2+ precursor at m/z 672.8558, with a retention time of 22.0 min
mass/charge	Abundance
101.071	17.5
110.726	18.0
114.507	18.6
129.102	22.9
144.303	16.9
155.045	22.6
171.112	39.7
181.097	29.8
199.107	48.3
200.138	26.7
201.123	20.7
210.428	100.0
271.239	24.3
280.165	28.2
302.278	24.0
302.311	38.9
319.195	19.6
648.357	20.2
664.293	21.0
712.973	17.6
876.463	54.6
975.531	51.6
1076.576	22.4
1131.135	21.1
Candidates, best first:
  GNPTVEVEVTTAK: 0.90
Theoretical neutral mass: 1343.6933 Da; Mass error: +2.8 ppm; Backbone bonds with an ion: 5 of 12; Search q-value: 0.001; Order taken from the database: G1-P3, E6-V7, E8-T10, T11-K13
Fragment matches: 129.102 y1-H2O, 155.045 b2-NH3, 200.138 y2-H2O, 201.123 y2-NH3, 319.195 y3, 648.357 y6, 876.463 y8, 975.531 y9, 1076.576 y10

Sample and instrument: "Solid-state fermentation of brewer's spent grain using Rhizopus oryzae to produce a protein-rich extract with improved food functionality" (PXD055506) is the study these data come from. The study covers Hordeum vulgare and Rhizopus arrhizus. Conditions of this sample: treatment: solid-state fermentation with Rhizopus oryzae; material: brewer's spent grain. The protease here was trypsin. The peptide ions were fragmented by HCD; the mass spectrometer was Q Exactive HF.